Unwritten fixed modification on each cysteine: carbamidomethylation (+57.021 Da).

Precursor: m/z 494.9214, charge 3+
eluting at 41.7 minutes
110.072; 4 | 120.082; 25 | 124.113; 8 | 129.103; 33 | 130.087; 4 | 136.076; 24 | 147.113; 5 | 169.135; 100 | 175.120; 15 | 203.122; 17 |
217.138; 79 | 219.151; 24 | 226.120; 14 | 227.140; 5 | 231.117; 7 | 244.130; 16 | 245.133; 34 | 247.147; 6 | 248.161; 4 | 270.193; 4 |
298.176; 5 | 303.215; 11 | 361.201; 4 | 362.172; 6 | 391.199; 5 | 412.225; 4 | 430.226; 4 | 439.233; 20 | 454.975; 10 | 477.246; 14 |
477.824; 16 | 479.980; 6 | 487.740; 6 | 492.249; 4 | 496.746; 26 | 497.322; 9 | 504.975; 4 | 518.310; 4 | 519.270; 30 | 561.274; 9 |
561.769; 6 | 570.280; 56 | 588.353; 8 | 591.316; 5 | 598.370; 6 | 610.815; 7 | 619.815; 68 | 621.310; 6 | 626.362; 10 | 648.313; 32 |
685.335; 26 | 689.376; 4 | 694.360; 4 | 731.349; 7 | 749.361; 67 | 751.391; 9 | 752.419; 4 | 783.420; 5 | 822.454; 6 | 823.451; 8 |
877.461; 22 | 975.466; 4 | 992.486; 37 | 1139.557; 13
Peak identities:
ion	m/z
a_2	217.138
y_10²⁺	619.815
y_6	749.361
y_9²⁺	570.280
y_8	992.486
b_2	245.133
y_5	648.313
y_4	519.270
y_11²⁺	685.335
y_8²⁺	496.746
immonium F	120.082
internal VF-CO	219.151
y_7	877.461
y_7²⁺	439.233
internal MV-CO	203.122
internal DK	244.130
y_1	175.120
y_9	1139.557
y_9-H2O²⁺	561.274
internal MV	231.117
y_10-H2O²⁺	610.815
y_6-H2O	731.349
y_8-H2O²⁺	487.740
internal VF	247.147
y_9-NH3²⁺	561.769
internal VFD	362.172
internal FDK	391.199
y_2	361.201
y_7-H2O²⁺	430.226
internal FDKT	492.249
y_8-NH3	975.466
First choice: LMVFDKTEGTWR (confidence 99%)
Chemical formula: C67H103N17O19S | Calculated mass: 1481.7337 Da | Precursor mass error: +5.8 ppm | From protein: Serine protease hepsin (HPN, P05981)

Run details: Taxon: Homo sapiens. enzyme=trypsin. Tandem mass spectra were obtained by HCD.